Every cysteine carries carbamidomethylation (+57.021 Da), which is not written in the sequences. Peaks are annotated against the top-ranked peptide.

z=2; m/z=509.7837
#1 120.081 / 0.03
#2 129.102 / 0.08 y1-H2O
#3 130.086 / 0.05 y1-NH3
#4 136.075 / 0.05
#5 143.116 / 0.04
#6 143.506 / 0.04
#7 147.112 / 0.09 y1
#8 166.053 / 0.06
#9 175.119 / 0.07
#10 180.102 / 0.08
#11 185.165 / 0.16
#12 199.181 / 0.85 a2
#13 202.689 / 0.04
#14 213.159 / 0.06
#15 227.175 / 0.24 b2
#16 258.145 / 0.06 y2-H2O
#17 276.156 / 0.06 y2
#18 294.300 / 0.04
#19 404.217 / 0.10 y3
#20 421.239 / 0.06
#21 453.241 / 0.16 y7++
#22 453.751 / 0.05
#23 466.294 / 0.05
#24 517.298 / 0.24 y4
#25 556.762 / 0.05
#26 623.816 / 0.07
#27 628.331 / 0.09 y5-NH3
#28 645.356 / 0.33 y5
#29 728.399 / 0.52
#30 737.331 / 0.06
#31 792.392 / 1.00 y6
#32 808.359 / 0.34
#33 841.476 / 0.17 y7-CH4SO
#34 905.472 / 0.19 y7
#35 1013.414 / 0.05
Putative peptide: LLM[Oxidation]QLQEK
Certainty: confident
Not ruled out: none
Precursor mass error: -0.0 ppm; Share of listed intensity explained: 66%; Backbone bonds with an ion: 7 of 7; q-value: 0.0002

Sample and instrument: The study covers Spodoptera frugiperda and Trichoplusia ni. Recorded for this sample: strain: High Five; material: cells; extract: tryptic peptides, high pH reversed-phase prefractionated; method: MaxQuant Andromeda peak list, HCD FTMS. Peptides were generated by digestion with trypsin. These are deconvoluted peaks, so an ion of higher charge, the precursor included, can appear at its 1+ m/z.